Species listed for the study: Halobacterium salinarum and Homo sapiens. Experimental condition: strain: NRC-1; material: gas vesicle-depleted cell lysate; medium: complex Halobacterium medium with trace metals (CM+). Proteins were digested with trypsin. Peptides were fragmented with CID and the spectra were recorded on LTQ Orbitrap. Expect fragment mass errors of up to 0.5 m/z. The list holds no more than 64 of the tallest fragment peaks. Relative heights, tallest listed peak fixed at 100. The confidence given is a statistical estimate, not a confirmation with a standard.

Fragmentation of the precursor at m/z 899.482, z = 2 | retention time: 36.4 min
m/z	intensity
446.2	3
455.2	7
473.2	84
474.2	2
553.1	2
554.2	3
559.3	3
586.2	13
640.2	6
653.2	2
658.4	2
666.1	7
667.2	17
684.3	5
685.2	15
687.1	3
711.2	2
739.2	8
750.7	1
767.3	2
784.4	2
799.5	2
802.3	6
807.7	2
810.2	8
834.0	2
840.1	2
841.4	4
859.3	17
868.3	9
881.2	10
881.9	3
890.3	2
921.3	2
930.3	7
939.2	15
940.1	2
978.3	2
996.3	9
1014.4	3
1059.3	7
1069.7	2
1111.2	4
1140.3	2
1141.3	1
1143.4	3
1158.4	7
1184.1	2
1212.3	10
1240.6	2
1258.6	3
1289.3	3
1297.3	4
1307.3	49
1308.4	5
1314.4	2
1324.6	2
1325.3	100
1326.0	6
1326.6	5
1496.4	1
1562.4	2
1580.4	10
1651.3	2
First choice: DLLAAGVVEAGDTLPGTAK (very high)
Calculated monoisotopic mass: 1796.9520 Da | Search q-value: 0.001 | Source protein: Glutamyl-tRNA(Gln) amidotransferase subunit D (gatD, Q9HP20) | Residues: 375-393 | Order not fixed by the main ion series: D1-V7, P15-T17, A18-K19
Peaks accounted for:
| m/z | ion |
|---|---|
| 473.2 | y5 |
| 586.2 | y6 |
| 687.1 | y7 |
| 802.3 | y8 |
| 859.3 | y9 |
| 930.3 | y10 |
| 1059.3 | y11 |
| 1158.4 | y12 |
| 640.2 | b7 |
| 739.2 | b8 |
| 868.3 | b9 |
| 939.2 | b10 |
| 996.3 | b11 |
| 1212.3 | b13 |
| 1325.3 | b14 |
| 1580.4 | b17 |
| 1140.3 | y12-H2O |
| 1307.3 | b14-H2O |
| 711.2 | a8 |
| 474.2 | y5 isotope |
| 940.1 | b10 isotope |
| 1308.4 | b14-H2O isotope |